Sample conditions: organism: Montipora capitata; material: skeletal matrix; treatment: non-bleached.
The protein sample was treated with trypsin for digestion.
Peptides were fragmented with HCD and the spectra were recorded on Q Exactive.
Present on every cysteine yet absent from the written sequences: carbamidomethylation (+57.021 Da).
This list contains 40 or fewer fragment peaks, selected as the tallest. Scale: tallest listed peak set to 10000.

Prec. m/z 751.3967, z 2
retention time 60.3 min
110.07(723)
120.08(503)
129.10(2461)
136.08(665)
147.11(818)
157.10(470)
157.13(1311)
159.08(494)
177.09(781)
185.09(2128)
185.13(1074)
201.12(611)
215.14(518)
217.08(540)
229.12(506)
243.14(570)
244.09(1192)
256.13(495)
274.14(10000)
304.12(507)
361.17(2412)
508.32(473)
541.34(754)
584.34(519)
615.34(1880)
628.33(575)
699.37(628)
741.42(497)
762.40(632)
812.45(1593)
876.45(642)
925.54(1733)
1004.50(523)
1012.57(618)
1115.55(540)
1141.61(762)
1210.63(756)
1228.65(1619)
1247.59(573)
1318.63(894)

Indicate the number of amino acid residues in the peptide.
The peptide has 15 residues.

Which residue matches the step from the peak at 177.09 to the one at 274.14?
The match is proline (P): gap 97.05, residue mass 97.05.

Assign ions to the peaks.
177.09 = y2, 274.14 = y3, 361.17 = y4, 185.13 = b2, 584.34 = b6, 699.37 = b7, 812.45 = b8, 925.54 = b9, 1012.57 = b10, 1141.61 = b11, 1228.65 = b12, 159.08 = y2-H2O, 256.13 = y3-H2O, 1210.63 = b12-H2O, 157.13 = a2, 157.10 = internal-SP-CO, 185.09 = internal-SP, 201.12 = internal-IS, 217.08 = internal-SE, 229.12 = internal-DI, 304.12 = internal-SES

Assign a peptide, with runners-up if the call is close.
* ALKEAADIISESPSA	99%

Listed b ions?
b2, b6, b7, b8, b9, b10, b11 and b12.

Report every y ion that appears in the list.
y2, y3 and y4.

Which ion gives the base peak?
Identity of m/z 274.14: y3 - the last 3 residues (PSA), charge 1+.

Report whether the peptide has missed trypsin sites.
1 left uncut: after K3.